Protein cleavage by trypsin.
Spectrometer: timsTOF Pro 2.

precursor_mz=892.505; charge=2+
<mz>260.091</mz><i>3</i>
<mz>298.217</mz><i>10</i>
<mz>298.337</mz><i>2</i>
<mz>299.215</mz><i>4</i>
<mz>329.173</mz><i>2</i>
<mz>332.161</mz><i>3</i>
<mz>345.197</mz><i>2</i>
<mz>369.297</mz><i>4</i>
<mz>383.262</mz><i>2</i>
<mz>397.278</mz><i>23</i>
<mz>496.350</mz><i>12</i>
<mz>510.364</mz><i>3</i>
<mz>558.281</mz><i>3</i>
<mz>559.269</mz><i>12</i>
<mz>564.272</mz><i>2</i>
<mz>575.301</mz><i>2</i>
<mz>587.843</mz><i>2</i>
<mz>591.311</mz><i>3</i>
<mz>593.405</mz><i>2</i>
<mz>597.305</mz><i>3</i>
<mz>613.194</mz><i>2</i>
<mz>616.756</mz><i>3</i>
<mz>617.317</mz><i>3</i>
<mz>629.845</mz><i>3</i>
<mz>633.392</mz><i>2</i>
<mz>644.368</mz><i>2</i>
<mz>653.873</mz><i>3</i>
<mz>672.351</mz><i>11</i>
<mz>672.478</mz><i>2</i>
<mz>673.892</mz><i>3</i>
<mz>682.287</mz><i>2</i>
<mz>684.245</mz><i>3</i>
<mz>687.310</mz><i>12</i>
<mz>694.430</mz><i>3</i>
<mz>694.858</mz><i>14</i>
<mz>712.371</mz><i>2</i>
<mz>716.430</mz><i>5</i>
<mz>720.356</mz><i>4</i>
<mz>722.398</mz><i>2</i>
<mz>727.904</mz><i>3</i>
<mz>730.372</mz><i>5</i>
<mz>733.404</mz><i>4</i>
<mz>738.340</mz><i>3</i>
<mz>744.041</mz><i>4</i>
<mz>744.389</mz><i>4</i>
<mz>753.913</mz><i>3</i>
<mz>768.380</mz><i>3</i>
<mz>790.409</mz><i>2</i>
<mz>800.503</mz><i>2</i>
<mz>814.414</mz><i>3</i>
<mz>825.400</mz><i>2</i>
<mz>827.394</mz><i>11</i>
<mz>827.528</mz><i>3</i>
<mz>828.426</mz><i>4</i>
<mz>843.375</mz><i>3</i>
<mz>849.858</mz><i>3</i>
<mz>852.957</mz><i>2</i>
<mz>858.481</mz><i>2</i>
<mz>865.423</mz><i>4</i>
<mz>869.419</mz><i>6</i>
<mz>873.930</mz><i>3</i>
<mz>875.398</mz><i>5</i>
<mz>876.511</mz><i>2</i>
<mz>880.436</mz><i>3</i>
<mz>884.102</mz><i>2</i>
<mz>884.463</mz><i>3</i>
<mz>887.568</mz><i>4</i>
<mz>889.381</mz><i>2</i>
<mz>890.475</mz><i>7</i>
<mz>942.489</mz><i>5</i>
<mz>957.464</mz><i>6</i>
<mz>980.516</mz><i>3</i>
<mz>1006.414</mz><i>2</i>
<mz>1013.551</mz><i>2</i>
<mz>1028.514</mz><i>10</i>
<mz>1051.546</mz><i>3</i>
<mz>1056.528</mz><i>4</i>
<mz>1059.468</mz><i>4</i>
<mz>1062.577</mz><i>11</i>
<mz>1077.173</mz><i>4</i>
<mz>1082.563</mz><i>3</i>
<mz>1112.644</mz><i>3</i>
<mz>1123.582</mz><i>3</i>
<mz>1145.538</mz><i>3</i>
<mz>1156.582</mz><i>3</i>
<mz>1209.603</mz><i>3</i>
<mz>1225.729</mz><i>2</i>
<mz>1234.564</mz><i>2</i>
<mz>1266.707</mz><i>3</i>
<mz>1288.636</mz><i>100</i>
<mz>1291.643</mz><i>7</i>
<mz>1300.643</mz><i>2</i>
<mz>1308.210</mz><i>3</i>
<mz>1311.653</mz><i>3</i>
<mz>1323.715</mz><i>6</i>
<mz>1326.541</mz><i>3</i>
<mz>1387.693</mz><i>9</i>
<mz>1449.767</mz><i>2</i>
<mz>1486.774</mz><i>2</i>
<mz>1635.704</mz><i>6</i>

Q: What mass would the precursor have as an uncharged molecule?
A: 1782.995 Da [(m/z − 1.00728) × 2].

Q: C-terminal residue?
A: K (lysine).

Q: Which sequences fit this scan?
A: ALIVVPYAEGVIPDEAK
Assignment confidence: 0.90
Also possible: none in contention

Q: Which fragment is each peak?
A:
b3 298.217
int. PYA 332.161
b4 397.278
b5 496.350
y5 559.269
b6 593.405
y6 672.351
b10 1013.551
y10 1028.514
b11 1112.644
b12 1225.729
y12 1288.636
y13 1387.693
y14 1486.774

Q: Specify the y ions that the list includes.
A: y5, y6, y10, y12, y13 and y14.

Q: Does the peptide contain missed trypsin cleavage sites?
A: Zero.

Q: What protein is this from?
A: Serine/arginine-rich splicing factor 11 (SRSF11, Q05519), residues 104 to 120.